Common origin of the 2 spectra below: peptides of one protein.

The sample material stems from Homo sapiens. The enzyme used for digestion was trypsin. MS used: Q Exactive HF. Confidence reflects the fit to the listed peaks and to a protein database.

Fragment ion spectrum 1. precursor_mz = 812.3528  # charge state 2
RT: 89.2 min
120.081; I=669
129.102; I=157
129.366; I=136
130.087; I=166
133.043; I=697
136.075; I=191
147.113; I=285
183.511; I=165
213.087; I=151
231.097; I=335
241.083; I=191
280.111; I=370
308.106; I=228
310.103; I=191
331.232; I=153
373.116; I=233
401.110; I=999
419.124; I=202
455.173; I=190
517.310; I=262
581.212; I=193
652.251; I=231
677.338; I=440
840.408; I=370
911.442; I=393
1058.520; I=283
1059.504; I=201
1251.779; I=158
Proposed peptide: EEC(+57.02)FFAYC(+57.02)WAIK, 0.99
Annotation: 120.081 immonium F | 129.102 y1-H2O | 130.087 y1-NH3 | 133.043 immonium C(cam) | 136.075 immonium Y | 147.113 y1 | 231.097 a2 | 241.083 b2-H2O | 280.111 int. C(+57.02)F-CO | 308.106 int. C(+57.02)F | 331.232 y3 | 401.110 b3-H2O | 419.124 b3 | 455.173 int. C(+57.02)FF | 517.310 y4 | 677.338 y5 | 840.408 y6 | 911.442 y7 | 1058.520 y8

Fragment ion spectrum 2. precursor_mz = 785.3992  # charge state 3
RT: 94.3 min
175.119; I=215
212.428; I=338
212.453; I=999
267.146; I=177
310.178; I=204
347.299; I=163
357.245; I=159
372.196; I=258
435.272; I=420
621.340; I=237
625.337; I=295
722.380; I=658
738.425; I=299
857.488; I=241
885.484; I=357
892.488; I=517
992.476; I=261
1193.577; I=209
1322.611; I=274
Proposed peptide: TNRPGVLFFEGDEGLTADFLR, 0.99
Annotation: 175.119 y1 | 372.196 b3 | 435.272 y3 | 621.340 y5 | 625.337 b6 | 722.380 y6 | 738.425 b7 | 885.484 b8 | 892.488 y8 | 1193.577 y11 | 1322.611 y12

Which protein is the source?
Hormone-sensitive lipase (LIPE, Q05469).

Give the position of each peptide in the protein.
TNRPGVLFFEGDEGLTADFLR (435-455), EECFFAYCWAIK (696-707).

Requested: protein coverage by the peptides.
They cover 3% of the protein, 33 of its 1076 residues.